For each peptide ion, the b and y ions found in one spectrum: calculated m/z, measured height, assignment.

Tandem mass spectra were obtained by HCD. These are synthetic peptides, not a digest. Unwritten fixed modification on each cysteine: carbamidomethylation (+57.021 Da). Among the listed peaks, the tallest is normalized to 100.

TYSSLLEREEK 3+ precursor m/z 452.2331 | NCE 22
265.118/9.0 [b2]
276.155/2.0 [y2]
458.759/2.0 [y7++]
502.275/5.0 [y8++]
545.791/100.0 [y9++]
627.322/15.0 [y10++]
803.426/1.0 [y6]

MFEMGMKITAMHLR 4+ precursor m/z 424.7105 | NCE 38
175.119/46.0 [y1]
213.135/15.0 [y3++]
278.655/5.0 [y4++]
279.116/3.0 [b2]
288.203/26.0 [y2]
314.173/4.0 [y5++]
364.697/6.0 [y6++]
386.548/2.0 [y10+++]
408.159/2.0 [b3]
425.262/53.0 [y3]
485.287/9.0 [y8++]
556.302/35.0 [y4]
579.318/5.0 [y10++]
627.340/35.0 [y5]
644.838/3.0 [y11++]
728.387/100.0 [y6]
841.471/60.0 [y7]
969.566/18.0 [y8]
1100.607/2.0 [y9]
1157.628/5.0 [y10]

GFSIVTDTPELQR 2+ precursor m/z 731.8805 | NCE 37
175.119/26.0 [y1]
205.097/48.0 [b2]
292.129/61.0 [b3]
303.178/10.0 [y2]
405.213/6.0 [b4]
416.262/20.0 [y3]
504.282/1.0 [b5]
545.304/3.0 [y4]
642.357/53.0 [y5]
743.405/100.0 [y6]
858.432/33.0 [y7]
959.479/96.0 [y8]
1058.548/71.0 [y9]
1171.632/6.0 [y10]
1258.664/7.0 [y11]

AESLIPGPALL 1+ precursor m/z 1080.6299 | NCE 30
201.087/2.0 [b2]
245.186/2.0 [y2]
288.119/6.0 [b3]
401.203/9.0 [b4]
413.276/13.0 [y4]
470.297/3.0 [y5]
514.287/3.0 [b5]
567.350/100.0 [y6]
680.434/5.0 [y7]
836.451/1.0 [b9]

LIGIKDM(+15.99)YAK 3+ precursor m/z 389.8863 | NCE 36
147.113/100.0 [y1]
218.150/63.9 [y2]
227.175/16.4 [b2]
381.213/49.2 [y3]
386.189/24.6 [y6++]
442.731/3.3 [y7++]
471.242/14.8 [y8++]
528.249/31.2 [y4]
643.276/83.6 [y5]
771.371/70.5 [y6]
941.476/4.9 [y8]

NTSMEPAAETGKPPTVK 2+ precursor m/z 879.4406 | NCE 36
147.113/4.0 [y1]
216.098/42.0 [b2]
246.181/2.0 [y2]
303.130/6.0 [b3]
347.229/3.0 [y3]
444.282/9.0 [y4]
514.293/2.0 [y10++]
541.334/100.0 [y5]
549.811/2.0 [y11++]
563.213/3.0 [b5]
598.338/7.0 [y12++]
669.429/5.0 [y6]
726.451/6.0 [y7]
827.499/10.0 [y8]
956.541/6.0 [y9]
1027.578/8.0 [y10]
1098.615/3.0 [y11]
1195.668/25.0 [y12]

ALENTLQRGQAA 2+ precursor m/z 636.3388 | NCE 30
161.092/29.0 [y2]
185.128/100.0 [b2]
289.151/3.0 [y3]
314.171/24.0 [b3]
428.214/9.0 [b4]
479.757/4.0 [y9++]
492.267/10.0 [b9++]
502.273/39.0 [y5]
529.262/20.0 [b5]
556.296/13.0 [b10++]
591.815/9.0 [b11++]
600.820/9.0 [y11++]
630.332/69.0 [y6]
642.346/4.0 [b6]
743.416/70.0 [y7]
770.404/6.0 [b7]
844.464/48.0 [y8]
926.505/15.0 [b8]
958.506/75.0 [y9]
983.527/11.0 [b9]
1087.549/55.0 [y10]
1111.585/16.0 [b10]

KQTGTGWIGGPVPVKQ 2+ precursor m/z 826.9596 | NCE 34
147.076/60.0 [y1]
257.161/22.9 [b2]
275.171/100.0 [y2]
358.208/8.6 [b3]
374.240/8.6 [y3]
415.230/5.7 [b4]
471.293/91.4 [y4]
516.278/8.6 [b5]
573.299/5.7 [b6]
640.343/5.7 [b13++]
724.435/8.6 [y7]
759.378/20.0 [b7]
781.457/28.6 [y8]
872.462/28.6 [b8]
894.541/11.4 [y9]
929.484/8.6 [b9]
986.505/37.1 [b10]
1083.558/5.7 [b11]
1137.641/11.4 [y11]
1182.627/60.0 [b12]
1295.711/8.6 [y13]
1378.748/11.4 [b14]
1396.758/25.7 [y14]

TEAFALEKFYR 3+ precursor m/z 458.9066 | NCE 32
175.119/24.0 [y1]
231.098/53.0 [b2]
302.135/6.0 [b3]
307.176/9.0 [y4++]
338.182/18.0 [y2]
371.698/8.0 [y5++]
428.240/40.0 [y6++]
463.758/76.0 [y7++]
485.251/60.0 [y3]
537.293/60.0 [y8++]
572.811/84.0 [y9++]
613.346/81.0 [y4]
637.332/19.0 [y10++]
742.388/100.0 [y5]
855.472/66.0 [y6]
926.509/78.0 [y7]
1073.578/9.0 [y8]

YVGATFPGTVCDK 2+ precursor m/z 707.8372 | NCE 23
147.113/7.0 [y1]
263.139/43.0 [b2]
320.160/23.0 [b3]
391.198/19.0 [b4]
492.245/8.0 [b5]
521.239/7.0 [y4]
576.771/10.0 [y11++]
639.314/17.0 [b6]
776.361/100.0 [y7]
923.429/32.0 [y8]
1024.477/38.0 [y9]
1152.535/89.0 [y11]
1153.535/32.0 [b11]

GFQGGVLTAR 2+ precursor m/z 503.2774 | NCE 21
175.119/2.0 [y1]
205.097/27.0 [b2]
246.156/5.0 [y2]
333.156/22.0 [b3]
347.204/17.0 [y3]
390.177/9.0 [b4]
401.233/70.0 [y8++]
447.199/2.0 [b5]
460.288/24.0 [y4]
474.767/4.0 [y9++]
546.267/7.0 [b6]
559.356/8.0 [y5]
616.378/22.0 [y6]
659.351/4.0 [b7]
673.399/100.0 [y7]
760.399/1.0 [b8]
801.458/26.0 [y8]